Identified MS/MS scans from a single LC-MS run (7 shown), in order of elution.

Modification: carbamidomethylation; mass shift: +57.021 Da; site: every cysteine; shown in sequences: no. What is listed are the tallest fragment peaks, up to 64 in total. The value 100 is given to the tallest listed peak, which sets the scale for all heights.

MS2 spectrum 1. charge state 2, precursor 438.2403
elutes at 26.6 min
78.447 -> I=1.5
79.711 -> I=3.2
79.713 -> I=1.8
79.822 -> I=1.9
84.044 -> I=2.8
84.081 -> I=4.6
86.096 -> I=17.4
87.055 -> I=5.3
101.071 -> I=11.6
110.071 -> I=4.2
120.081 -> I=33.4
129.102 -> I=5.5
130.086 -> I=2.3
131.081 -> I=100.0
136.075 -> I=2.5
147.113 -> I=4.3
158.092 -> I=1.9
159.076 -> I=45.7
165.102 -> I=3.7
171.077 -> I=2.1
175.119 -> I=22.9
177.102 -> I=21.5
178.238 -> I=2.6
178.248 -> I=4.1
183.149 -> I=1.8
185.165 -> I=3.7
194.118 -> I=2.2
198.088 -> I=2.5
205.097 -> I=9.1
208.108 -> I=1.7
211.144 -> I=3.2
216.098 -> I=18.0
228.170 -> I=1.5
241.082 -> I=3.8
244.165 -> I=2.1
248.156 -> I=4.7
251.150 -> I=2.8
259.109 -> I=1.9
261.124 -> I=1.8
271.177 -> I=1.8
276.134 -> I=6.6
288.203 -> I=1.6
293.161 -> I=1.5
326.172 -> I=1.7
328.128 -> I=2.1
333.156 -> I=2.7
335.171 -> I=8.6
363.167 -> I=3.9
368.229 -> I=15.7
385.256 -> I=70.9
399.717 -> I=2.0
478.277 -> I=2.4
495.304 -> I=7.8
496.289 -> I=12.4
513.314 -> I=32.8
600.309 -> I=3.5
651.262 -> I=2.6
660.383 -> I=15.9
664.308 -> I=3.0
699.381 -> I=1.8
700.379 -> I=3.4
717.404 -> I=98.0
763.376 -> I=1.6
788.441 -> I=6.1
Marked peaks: 175.119 y1 +R; 288.203 y2 +L; 385.256 y3 +P; 513.314 y4 +Q; 660.383 y5 +F; 717.404 y6 +G; 788.441 y7 +A; 159.076 b2 +SA; 216.098 b3 +G; 363.167 b4 +F; 158.092 y1-NH3; 271.177 y2-NH3; 368.229 y3-NH3; 495.304 y4-H2O; 496.289 y4-NH3; 700.379 y6-NH3; 198.088 b3-H2O; 131.081 a2; 335.171 a4; 177.102 GF-CO internal; 183.149 PL-CO internal; 205.097 GF internal; 211.144 PL internal; 276.134 FQ internal; 333.156 GFQ internal; 84.044 imm(Q-NH3); 86.096 imm(L/I); 101.071 imm(Q); 120.081 imm(F)
Peptide: SAGFQPLR (very strong)
PTMs: none
Molecular formula: C39H62N12O11
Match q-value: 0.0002
Precursor neutral mass: 874.466 Da

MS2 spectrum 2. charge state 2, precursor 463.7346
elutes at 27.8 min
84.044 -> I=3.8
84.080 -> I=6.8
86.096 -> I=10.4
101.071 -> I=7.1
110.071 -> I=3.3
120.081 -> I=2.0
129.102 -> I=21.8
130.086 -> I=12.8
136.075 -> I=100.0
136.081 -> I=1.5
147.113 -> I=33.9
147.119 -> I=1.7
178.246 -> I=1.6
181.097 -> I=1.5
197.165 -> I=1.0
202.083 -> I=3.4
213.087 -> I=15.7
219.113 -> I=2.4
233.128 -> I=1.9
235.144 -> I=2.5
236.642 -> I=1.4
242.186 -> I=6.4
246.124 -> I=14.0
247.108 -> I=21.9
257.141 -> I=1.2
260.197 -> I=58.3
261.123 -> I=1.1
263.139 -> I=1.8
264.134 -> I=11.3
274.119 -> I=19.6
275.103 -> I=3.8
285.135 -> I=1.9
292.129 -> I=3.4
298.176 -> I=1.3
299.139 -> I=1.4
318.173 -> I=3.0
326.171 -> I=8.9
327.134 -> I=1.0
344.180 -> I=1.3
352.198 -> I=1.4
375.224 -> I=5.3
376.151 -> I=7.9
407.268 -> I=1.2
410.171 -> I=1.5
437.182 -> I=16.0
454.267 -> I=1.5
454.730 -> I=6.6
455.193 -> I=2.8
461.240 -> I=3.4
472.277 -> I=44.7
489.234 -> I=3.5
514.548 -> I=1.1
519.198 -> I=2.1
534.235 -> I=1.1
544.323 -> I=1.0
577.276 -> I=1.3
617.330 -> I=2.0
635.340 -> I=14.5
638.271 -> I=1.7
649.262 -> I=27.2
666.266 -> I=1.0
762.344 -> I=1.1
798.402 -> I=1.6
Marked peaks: 147.113 y1 +K; 260.197 y2 +I; 375.224 y3 +D; 472.277 y4 +P; 236.642 y4²⁺; 635.340 y5 +Y; 318.173 y5²⁺; 798.402 y6 +Y; 292.129 b2 +QY; 455.193 b3 +Y; 129.102 y1-H2O; 130.086 y1-NH3; 242.186 y2-H2O; 454.267 y4-H2O; 617.330 y5-H2O; 274.119 b2-H2O; 275.103 b2-NH3; 437.182 b3-H2O; 534.235 b4-H2O; 649.262 b5-H2O; 762.344 b6-H2O; 101.071 a1; 264.134 a2; 454.730 precursor-H2O²⁺; 213.087 PD internal; 233.128 YP-CO internal; 261.123 YP internal; 299.139 YY-CO internal; 326.171 PDI internal; 327.134 YY internal; 376.151 YPD internal; 489.234 YPDI internal; 84.044 imm(Q-NH3); 84.080 imm(K-NH3); 86.096 imm(L/I); 136.075 imm(Y)
Peptide: QYYPDIK (very strong)
PTMs: none
Molecular formula: C44H63N9O13
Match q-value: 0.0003
Precursor neutral mass: 925.455 Da

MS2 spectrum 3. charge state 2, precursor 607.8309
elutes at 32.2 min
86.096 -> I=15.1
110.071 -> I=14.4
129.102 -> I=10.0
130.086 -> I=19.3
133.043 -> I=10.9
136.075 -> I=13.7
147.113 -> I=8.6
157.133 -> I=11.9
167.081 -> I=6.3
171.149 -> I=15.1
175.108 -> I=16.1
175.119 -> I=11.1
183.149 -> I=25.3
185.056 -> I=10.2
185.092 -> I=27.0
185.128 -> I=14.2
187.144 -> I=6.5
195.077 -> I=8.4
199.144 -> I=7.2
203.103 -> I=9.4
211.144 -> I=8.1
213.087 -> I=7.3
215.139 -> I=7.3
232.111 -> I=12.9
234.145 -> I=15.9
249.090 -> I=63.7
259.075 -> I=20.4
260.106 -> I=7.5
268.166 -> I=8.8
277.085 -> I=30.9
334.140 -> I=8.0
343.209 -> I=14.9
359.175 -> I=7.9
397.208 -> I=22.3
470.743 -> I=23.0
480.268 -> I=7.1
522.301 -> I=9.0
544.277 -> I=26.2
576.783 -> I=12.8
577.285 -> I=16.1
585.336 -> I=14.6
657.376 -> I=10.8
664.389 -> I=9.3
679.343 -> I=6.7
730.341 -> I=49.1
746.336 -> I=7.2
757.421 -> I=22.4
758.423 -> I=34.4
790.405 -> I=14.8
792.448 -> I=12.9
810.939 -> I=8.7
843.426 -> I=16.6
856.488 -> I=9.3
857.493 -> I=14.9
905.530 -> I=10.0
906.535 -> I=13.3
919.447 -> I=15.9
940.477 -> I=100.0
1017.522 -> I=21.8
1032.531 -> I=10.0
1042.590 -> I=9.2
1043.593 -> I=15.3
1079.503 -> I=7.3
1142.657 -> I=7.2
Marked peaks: 175.119 y1 +R; 585.336 y5; 757.421 y7 +TA; 856.488 y8 +V; 199.144 b2 +VV; 359.175 b3 +C; 171.149 a2; 86.096 imm(L/I); 133.043 imm(C(cam))
Peptide: VVCVTAPLAER (strong)
PTMs: only the fixed ones
Molecular formula: C52H91N15O16S
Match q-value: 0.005
Precursor neutral mass: 1213.647 Da
Another precursor seems to contribute: M[Oxidation]EPIGEFYSK/2 at m/z 608.78, with 147.113 y1; 234.145 y2; 277.085 b2; 397.208 y3; 544.277 y4; 730.341 y6; 843.426 y7; 940.477 y8

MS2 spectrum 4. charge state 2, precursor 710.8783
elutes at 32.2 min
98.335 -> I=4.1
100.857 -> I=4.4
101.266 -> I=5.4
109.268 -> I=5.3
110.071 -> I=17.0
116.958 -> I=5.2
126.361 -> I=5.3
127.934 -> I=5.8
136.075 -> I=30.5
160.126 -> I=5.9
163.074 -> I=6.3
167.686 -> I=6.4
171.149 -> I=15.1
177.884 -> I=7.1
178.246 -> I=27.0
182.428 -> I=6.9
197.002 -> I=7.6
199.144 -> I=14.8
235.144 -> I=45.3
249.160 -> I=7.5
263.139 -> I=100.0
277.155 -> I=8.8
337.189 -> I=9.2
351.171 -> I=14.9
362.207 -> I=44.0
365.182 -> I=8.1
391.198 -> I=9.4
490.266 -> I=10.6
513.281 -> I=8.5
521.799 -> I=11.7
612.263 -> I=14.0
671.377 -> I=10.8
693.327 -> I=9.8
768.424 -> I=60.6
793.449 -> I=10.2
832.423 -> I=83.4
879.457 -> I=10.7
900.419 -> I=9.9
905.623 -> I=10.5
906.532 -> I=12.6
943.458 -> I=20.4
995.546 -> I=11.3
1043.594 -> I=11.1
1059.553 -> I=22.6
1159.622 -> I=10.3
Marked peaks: 351.171 y3 +GM[Oxidation]K; 832.423 y8; 1059.553 y10 +VQ; 263.139 b2 +YV; 362.207 b3 +V; 671.377 y7-CH4SO; 768.424 y8-CH4SO; 943.458 y9-NH3; 995.546 y10-CH4SO; 235.144 a2; 171.149 VV-CO internal; 199.144 VV internal; 136.075 imm(Y)
Peptide: YVVVQPGVVEGM[Oxidation]K (strong)
PTMs: oxidation on M12
Molecular formula: C64H105N15O19S
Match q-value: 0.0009
Precursor neutral mass: 1419.742 Da

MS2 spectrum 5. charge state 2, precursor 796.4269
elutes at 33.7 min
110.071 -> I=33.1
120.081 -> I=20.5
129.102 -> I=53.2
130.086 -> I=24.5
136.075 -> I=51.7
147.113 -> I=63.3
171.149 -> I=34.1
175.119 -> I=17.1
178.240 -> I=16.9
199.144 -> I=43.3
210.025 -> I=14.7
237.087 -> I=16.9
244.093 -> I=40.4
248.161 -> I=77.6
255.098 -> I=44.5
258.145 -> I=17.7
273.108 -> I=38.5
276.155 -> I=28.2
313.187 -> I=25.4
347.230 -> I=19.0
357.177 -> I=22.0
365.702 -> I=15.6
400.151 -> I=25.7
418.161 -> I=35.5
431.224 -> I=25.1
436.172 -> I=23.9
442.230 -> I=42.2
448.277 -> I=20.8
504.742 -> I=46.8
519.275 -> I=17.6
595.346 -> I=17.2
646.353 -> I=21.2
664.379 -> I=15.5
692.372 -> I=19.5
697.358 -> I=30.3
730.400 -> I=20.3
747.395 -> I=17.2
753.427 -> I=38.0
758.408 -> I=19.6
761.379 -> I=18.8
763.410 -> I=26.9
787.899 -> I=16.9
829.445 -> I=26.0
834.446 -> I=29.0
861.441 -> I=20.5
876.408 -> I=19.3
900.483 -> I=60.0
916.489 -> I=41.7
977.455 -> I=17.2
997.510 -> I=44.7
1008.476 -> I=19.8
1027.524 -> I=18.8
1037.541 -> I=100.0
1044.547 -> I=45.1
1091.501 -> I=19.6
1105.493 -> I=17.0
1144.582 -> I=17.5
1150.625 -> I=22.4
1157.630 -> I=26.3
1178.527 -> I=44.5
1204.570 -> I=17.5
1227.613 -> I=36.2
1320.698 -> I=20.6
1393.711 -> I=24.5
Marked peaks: 147.113 y1 +K; 248.161 y2 +T; 347.230 y3 +V; 448.277 y4 +T; 595.346 y5 +F; 758.408 y6 +Y; 829.445 y7 +A; 900.483 y8 +A; 1037.541 y9 +H; 519.275 y9²⁺; 1150.625 y10 +L; 1393.711 y12 +NE; 697.358 y12²⁺; 199.144 b2 +VV; 313.187 b3 +N; 442.230 b4 +E; 692.372 b6 +LH; 763.410 b7 +A; 834.446 b8 +A; 997.510 b9 +Y; 1144.582 b10 +F; 129.102 y1-H2O; 130.086 y1-NH3; 1227.613 b11-H2O; 171.149 a2; 664.379 a6; 244.093 NE internal; 357.177 NEL internal; 110.071 imm(H); 120.081 imm(F); 136.075 imm(Y)
Peptide: VVNELHAAYFTVTK (very strong)
PTMs: none
Molecular formula: C74H114N18O21
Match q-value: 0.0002
Precursor neutral mass: 1590.839 Da
Another precursor seems to contribute: HVHVSGLMM[Oxidation]MASNTDDTEQIR/3 at m/z 796.70, with 175.119 y1; 646.353 y5; 730.400 b7; 761.379 y6; 861.441 b8; 876.408 y7; 977.455 y8; 1008.476 b9; 1091.501 y9; 1178.527 y10

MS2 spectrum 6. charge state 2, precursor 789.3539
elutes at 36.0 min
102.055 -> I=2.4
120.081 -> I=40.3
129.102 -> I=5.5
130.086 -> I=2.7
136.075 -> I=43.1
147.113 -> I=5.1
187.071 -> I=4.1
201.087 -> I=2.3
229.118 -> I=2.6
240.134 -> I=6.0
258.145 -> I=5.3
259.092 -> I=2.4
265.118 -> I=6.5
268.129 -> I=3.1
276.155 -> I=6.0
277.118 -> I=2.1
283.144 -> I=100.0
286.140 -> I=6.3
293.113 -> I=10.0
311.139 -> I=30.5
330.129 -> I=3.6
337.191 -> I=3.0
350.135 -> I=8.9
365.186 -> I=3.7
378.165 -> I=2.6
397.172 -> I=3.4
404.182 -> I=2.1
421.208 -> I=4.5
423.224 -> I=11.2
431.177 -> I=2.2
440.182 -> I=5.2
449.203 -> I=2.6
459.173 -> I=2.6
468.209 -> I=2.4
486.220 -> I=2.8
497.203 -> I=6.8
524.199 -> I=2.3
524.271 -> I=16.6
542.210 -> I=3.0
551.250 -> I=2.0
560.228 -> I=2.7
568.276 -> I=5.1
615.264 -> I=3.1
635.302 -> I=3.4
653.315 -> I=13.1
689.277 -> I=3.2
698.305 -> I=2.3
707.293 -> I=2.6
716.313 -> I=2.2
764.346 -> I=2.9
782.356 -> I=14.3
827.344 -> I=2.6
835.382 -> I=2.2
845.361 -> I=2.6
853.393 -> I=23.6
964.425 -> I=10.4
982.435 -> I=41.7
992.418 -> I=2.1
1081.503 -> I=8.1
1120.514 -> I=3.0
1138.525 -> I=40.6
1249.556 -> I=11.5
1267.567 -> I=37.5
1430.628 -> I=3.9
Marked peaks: 147.113 y1 +K; 276.155 y2 +E; 423.224 y3 +F; 524.271 y4 +T; 653.315 y5 +E; 782.356 y6 +E; 853.393 y7 +A; 982.435 y8 +E; 1081.503 y9 +V; 1138.525 y10 +G; 1267.567 y11 +E; 1430.628 y12 +Y; 311.139 b2 +FY; 440.182 b3 +E; 497.203 b4 +G; 129.102 y1-H2O; 130.086 y1-NH3; 258.145 y2-H2O; 635.302 y5-H2O; 764.346 y6-H2O; 835.382 y7-H2O; 964.425 y8-H2O; 1120.514 y10-H2O; 1249.556 y11-H2O; 283.144 a2; 187.071 EG internal; 201.087 EA internal; 229.118 VE internal; 259.092 EE internal; 265.118 YE-CO internal; 268.129 EGV-H2O internal; 277.118 FE internal; 286.140 EGV internal; 293.113 YE internal; 330.129 EAE internal; 350.135 YEG internal; 378.165 ETF internal; 431.177 AEET internal; 449.203 YEGV internal; 459.173 EAEE internal; 102.055 imm(E); 120.081 imm(F); 136.075 imm(Y)
Peptide: FYEGVEAEETFEK (very strong)
PTMs: none
Molecular formula: C72H100N14O26
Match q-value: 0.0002
Precursor neutral mass: 1576.693 Da

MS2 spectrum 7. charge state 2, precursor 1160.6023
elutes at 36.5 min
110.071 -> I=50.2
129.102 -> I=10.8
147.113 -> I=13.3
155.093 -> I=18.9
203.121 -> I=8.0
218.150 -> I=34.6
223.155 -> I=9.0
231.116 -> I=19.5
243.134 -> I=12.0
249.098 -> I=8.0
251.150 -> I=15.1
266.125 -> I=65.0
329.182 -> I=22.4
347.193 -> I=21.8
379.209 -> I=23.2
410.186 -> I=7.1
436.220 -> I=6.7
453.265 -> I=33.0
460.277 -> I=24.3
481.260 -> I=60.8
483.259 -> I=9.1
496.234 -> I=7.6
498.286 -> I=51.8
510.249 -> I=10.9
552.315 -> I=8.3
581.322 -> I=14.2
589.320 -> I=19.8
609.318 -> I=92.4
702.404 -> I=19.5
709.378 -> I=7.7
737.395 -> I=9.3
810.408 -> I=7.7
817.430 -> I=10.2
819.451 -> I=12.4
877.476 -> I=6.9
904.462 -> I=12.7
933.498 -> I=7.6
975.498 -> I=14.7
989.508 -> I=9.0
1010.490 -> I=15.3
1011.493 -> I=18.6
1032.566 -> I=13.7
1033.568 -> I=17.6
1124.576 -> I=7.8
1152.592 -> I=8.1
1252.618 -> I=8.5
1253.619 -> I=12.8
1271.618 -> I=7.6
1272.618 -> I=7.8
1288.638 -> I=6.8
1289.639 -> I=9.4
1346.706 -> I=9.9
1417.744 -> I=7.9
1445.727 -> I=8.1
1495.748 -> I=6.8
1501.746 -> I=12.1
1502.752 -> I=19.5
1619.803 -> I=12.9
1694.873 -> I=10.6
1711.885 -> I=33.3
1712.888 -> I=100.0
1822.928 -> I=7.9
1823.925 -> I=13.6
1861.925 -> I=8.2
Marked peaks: 147.113 y1 +K; 218.150 y2 +A; 347.193 y3 +E; 460.277 y4 +I; 589.320 y5 +E; 702.404 y6 +I; 817.430 y7 +D; 904.462 y8 +S; 975.498 y9 +A; 1288.638 y12 +QGQ; 1501.746 y15 +GGV; 1711.885 y17 +PL; 231.116 b2 +VM; 481.260 b4 +IH; 609.318 b5 +Q; 819.451 b7 +PL; 933.498 b9 +GG; 1032.566 b10 +V; 129.102 y1-H2O; 329.182 y3-H2O; 1271.618 y12-NH3; 1694.873 y17-NH3; 1822.928 y18-NH3; 203.121 a2; 453.265 a4; 581.322 a5; 223.155 IH-CO internal; 243.134 IE internal; 251.150 IH internal; 266.125 HQ internal; 379.209 IHQ internal; 510.249 MIHQ internal; 552.315 PLGGVQ internal; 110.071 imm(H); 1033.568 b10+i; 1272.618 y12-NH3+i; 1289.639 y12+i; 1502.752 y15+i; 1823.925 y18-NH3+i
Peptide: VMIHQPLGGVQGQASDIEIEAK (very strong)
PTMs: none
Molecular formula: C100H166N28O33S
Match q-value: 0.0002
Precursor neutral mass: 2319.190 Da

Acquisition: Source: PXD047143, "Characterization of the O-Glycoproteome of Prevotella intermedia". Source species: Prevotella intermedia ATCC 25611 = DSM 20706. Digestion enzyme: trypsin. Spectra were acquired by HCD fragmentation; the instrument was Orbitrap Fusion Lumos.